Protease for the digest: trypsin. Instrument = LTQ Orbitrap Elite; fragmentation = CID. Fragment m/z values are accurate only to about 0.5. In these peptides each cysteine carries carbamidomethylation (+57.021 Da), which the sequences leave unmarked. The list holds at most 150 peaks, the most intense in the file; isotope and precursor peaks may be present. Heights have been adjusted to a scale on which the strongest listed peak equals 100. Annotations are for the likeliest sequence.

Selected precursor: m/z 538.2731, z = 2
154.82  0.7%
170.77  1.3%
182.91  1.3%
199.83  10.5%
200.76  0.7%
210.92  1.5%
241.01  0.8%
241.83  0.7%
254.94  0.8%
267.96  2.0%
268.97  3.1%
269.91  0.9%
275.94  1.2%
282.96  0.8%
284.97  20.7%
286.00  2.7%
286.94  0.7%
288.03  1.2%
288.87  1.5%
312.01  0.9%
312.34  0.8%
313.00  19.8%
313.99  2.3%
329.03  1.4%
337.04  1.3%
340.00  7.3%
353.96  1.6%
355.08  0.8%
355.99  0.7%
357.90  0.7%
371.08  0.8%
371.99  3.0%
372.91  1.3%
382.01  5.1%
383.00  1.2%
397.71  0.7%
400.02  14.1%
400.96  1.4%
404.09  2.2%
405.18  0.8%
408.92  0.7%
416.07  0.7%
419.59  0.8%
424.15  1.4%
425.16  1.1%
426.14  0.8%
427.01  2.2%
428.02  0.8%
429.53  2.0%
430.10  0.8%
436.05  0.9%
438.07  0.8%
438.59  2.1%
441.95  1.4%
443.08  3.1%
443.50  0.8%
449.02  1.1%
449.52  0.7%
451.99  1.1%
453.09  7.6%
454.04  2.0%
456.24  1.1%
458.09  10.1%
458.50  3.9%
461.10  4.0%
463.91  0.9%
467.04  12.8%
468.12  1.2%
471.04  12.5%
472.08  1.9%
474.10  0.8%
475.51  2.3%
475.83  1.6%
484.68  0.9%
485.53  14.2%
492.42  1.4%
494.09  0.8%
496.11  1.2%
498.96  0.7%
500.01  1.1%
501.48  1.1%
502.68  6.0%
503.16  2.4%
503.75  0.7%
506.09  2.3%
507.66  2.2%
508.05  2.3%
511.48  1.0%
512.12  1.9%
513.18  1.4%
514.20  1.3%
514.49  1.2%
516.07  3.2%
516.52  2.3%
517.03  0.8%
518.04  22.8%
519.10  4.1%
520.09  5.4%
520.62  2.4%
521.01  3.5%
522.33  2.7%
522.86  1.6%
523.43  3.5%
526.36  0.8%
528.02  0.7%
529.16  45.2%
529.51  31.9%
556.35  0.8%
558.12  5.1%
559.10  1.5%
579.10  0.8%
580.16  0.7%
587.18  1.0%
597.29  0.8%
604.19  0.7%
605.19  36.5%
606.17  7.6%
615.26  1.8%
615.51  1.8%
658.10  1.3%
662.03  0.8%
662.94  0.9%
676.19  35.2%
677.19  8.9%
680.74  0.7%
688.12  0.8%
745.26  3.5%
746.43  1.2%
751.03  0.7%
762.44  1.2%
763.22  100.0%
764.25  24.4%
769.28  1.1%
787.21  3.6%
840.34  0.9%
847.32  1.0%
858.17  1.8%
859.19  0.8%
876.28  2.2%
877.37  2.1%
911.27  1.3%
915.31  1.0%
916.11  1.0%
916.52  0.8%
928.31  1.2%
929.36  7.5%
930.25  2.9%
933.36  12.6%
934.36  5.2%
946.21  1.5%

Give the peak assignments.
404.09 y4+, 461.10 y5+, 518.04 y6+, 605.19 y7+, 676.19 y8+, 763.22 y9+, 876.28 y10+, 438.59 y10++, 933.36 y11+, 467.04 y11++, 502.68 y12++, 199.83 b3+, 313.00 b4+, 400.02 b5+, 471.04 b6+, 558.12 b7+, 787.21 b10+, 929.36 b12+, 745.26 y9-H2O+, 458.09 y11-H2O++, 453.09 b6-H2O+, 284.97 a4+, 371.99 a5+, 529.16 p-H2O++, 400.96 b5+ iso1, 405.18 y4+ iso1, 454.04 b6-H2O+ iso1, 472.08 b6+ iso1, 519.10 y6+ iso1, 559.10 b7+ iso1, 606.17 y7+ iso1, 677.19 y8+ iso1, 746.43 y9-H2O+ iso1, 764.25 y9+ iso1, 930.25 b12+ iso1, 934.36 y11+ iso1

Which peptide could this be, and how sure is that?
AAGLSASGGDAAK
P(correct): 99%